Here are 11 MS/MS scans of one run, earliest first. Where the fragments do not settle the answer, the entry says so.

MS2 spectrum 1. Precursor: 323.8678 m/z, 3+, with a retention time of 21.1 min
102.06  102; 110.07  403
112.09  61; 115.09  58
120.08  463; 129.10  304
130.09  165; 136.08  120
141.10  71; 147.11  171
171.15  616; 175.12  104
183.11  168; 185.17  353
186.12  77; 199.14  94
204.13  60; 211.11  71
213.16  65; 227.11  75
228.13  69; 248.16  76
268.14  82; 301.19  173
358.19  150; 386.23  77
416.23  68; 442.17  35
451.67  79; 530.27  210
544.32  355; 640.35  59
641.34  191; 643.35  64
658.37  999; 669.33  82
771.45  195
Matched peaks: 147.11: y1 +K, 204.13: y2 +G, 301.19: y3 +P, 544.32: y5 +SR, 658.37: y6 +N, 771.45: y7 +L, 386.23: y7++, 199.14: b2 +VV, 129.10: y1-H2O, 130.09: y1-NH3, 186.12: y2-H2O, 640.35: y6-H2O, 641.34: y6-NH3, 171.15: a2, 185.17: int VL-CO, 213.16: int VL, 228.13: int LN, 358.19: int NSR, 112.09: imm R-NH3
Top candidate: VVLNSRPGK
Conf.: secure
Other candidates: none
Theoretical neutral mass: 968.5767 Da
Mass error: +5.0 ppm
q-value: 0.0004
Species: Equus caballus

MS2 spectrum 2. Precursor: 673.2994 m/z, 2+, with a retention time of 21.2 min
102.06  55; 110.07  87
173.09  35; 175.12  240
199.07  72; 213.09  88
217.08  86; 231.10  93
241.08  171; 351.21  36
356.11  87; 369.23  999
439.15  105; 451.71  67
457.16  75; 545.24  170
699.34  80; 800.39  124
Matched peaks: 175.12: y1 +R, 369.23: y3 +PP, 699.34: y7, 800.39: y8 +T, 351.21: y3-H2O, 241.08: b2-H2O, 356.11: b3-H2O, 457.16: b4-H2O, 102.06: a1, 231.10: a2, 173.09: int TA, 199.07: int DT-H2O, 213.09: int DP, 217.08: int DT
Top candidate: EEDTATGTGDPPR
Conf.: probable
Other candidates: none
Theoretical neutral mass: 1344.5794 Da
Mass error: +3.6 ppm
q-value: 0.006
Species: Equus caballus

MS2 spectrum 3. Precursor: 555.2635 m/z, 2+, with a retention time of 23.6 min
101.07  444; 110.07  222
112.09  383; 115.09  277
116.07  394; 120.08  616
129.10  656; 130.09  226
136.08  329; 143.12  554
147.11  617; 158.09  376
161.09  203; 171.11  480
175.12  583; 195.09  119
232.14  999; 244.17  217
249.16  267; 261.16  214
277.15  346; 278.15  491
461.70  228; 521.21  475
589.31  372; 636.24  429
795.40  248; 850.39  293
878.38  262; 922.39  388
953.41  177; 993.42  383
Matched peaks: 175.12: y1 +R, 232.14: y2 +G, 521.21: y4 +C[Carbamidomethyl]E, 636.24: y5 +D, 171.11: b2 +VA, 589.31: b5 +FRD, 878.38: b7 +C[Carbamidomethyl]E, 158.09: y1-NH3, 922.39: y7-NH3, 461.70: y7-NH3++, 993.42: y8-NH3, 143.12: a2, 850.39: a7, 112.09: imm R-NH3, 120.08: imm F
Top candidate: VAFRDC[Carbamidomethyl]EGR
Conf.: probable
Other candidates: none
Theoretical neutral mass: 1108.5084 Da
Mass error: +3.7 ppm
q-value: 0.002
Species: Equus caballus

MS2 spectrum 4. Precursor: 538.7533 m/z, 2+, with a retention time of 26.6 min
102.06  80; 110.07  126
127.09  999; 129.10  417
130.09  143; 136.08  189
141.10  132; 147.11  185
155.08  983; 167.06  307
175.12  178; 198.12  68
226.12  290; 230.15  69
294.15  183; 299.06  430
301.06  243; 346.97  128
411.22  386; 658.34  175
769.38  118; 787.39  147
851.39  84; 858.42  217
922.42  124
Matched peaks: 147.11: y1 +K, 294.15: y2 +M[Oxidation], 851.39: y7, 922.42: y8 +A, 155.08: b2 +GP, 226.12: b3 +A, 129.10: y1-H2O, 130.09: y1-NH3, 230.15: y2-CH4SO, 658.34: y6-CH4SO, 787.39: y7-CH4SO, 858.42: y8-CH4SO, 127.09: a2, 198.12: a3, 102.06: imm E
Top candidate: GPAEADELM[Oxidation]K
Conf.: probable
Other candidates: none
Theoretical neutral mass: 1075.4856 Da
Mass error: +6.0 ppm
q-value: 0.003
Species: Equus caballus

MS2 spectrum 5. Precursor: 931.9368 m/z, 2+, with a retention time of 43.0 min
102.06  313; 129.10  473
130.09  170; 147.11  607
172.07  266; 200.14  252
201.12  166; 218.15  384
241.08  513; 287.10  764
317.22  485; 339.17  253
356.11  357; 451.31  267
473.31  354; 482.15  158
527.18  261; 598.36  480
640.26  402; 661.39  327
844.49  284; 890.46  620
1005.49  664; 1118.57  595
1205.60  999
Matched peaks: 147.11: y1 +K, 218.15: y2 +A, 317.22: y3 +V, 473.31: y5 +GV, 661.39: y7 +ST, 890.46: y10 +GGD, 1005.49: y11 +D, 1118.57: y12 +L, 1205.60: y13 +S, 129.10: y1-H2O, 130.09: y1-NH3, 200.14: y2-H2O, 201.12: y2-NH3, 241.08: b2-H2O, 356.11: b3-H2O, 527.18: b5-H2O, 640.26: b6-H2O, 102.06: a1, 172.07: int GN, 287.10: int DGN
Top candidate: EEDGNLSLDGGDSTGVVAK
Conf.: secure
Other candidates: none
Theoretical neutral mass: 1861.8541 Da
Mass error: +2.6 ppm
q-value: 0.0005
Species: Equus caballus

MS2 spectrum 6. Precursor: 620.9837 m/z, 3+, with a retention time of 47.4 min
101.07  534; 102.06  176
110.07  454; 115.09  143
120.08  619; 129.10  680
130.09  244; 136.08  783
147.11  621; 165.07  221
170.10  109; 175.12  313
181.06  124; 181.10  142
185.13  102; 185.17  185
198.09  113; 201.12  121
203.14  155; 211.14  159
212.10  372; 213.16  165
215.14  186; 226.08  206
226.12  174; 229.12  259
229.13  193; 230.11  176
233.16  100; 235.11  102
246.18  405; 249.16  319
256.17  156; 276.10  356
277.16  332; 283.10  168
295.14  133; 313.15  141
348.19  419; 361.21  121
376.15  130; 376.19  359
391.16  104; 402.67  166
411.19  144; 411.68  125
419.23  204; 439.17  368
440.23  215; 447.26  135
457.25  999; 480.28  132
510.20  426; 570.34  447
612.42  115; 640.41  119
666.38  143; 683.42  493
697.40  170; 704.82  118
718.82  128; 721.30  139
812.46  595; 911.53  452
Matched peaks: 175.12: y1 +R, 457.25: y4 +PQG, 229.13: y4++, 570.34: y5 +L, 683.42: y6 +I, 812.46: y7 +E, 911.53: y8 +V, 276.10: b2 +M[Oxidation]Q, 439.17: b3 +Y, 510.20: b4 +A, 721.30: b6 +PN, 440.23: y4-NH3, 447.26: y8-H2O++, 212.10: b2-CH4SO, 295.14: int PNT-H2O, 313.15: int PNT, 101.07: imm Q, 102.06: imm E, 136.08: imm Y
Top candidate: M[Oxidation]QYAPNTQVEILPQGR
Conf.: secure
Other candidates: none
Theoretical neutral mass: 1859.9200 Da
Mass error: +5.0 ppm
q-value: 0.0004
Species: Equus caballus

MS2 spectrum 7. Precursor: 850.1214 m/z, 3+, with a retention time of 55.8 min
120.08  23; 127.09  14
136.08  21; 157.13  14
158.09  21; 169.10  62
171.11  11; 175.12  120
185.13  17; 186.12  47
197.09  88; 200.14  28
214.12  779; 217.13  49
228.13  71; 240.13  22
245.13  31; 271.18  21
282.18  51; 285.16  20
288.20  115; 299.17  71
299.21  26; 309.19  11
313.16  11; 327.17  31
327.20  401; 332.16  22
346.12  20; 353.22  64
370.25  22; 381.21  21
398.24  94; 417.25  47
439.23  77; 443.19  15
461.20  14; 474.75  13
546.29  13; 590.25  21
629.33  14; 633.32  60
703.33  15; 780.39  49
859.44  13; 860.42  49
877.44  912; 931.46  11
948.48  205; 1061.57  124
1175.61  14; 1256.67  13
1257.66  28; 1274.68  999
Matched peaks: nothing assigned
Top candidate: not identified

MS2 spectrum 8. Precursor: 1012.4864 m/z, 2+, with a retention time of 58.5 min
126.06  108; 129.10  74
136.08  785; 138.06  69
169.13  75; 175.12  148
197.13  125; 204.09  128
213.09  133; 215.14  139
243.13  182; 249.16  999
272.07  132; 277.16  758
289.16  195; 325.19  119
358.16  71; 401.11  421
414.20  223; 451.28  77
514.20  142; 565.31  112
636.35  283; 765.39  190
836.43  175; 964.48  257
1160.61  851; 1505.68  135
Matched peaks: 175.12: y1 +R, 289.16: y2 +N, 565.31: y4 +YI, 636.35: y5 +A, 765.39: y6 +E, 836.43: y7 +A, 964.48: y8 +Q, 1160.61: y10 +PV, 1505.68: y13 +DDD, 277.16: b2 +LY, 249.16: a2, 169.13: int PV-CO, 197.13: int PV, 213.09: int DP, 215.14: int LE-CO, 243.13: int LE, 325.19: int PVQ, 358.16: int LED, 136.08: imm Y
Top candidate: LYLEDDDPVQAEAYINR
Conf.: secure
Other candidates: none
Theoretical neutral mass: 2022.9535 Da
Mass error: +2.4 ppm
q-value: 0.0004

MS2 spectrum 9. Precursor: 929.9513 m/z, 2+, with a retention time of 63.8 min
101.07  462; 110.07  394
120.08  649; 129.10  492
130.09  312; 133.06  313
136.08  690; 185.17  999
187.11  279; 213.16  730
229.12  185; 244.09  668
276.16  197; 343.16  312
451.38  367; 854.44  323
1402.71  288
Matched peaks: 276.16: y2 +EK, 854.44: y7, 213.16: b2 +VL, 129.10: y1-H2O, 130.09: y1-NH3, 185.17: a2, 229.12: int LD, 244.09: int DQ, 101.07: imm Q, 120.08: imm F, 136.08: imm Y
Top candidate: VLDQYEQEGFNFLEK
Conf.: uncertain
Other candidates: none

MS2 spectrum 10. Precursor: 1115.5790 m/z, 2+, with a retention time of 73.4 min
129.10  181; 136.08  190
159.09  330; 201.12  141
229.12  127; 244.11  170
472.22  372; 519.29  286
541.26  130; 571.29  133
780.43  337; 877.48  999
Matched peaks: 780.43: y7, 877.48: y8 +P, 229.12: b2 +DI, 472.22: b4 +WG, 571.29: b5 +V, 201.12: a2, 244.11: int WG, 519.29: int PPPNL, 541.26: int PSDLQ, 159.09: imm W
Top candidate: DIWGVEPSDLQIPPPNLPKD
Conf.: probable
Other candidates: none
Theoretical neutral mass: 2229.1317 Da
Mass error: +5.2 ppm
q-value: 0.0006
Species: Equus caballus

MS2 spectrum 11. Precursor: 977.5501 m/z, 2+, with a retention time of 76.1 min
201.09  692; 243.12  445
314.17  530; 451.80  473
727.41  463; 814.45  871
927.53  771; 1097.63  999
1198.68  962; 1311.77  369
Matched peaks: 727.41: y6, 814.45: y7 +S, 927.53: y8 +L, 1097.63: y10 +GI, 1198.68: y11 +T, 1311.77: y12 +L, 201.09: b2 +EA, 314.17: b3 +L
Top candidate: EALVETLTGILSPVQEVR
Conf.: probable
Other candidates: none
Theoretical neutral mass: 1953.0783 Da
Mass error: +3.8 ppm
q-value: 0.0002
Species: Equus caballus

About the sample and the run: organism=Equus caballus. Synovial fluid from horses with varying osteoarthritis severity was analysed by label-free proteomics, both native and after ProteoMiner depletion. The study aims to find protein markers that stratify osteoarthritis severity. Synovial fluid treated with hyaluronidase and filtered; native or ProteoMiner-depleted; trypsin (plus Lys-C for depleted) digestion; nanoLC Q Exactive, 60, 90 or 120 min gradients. The sample: material: synovial fluid; extract: ProteoMiner depleted. Enzymatic digestion was performed using trypsin. The mass spectrometer was Q Exactive.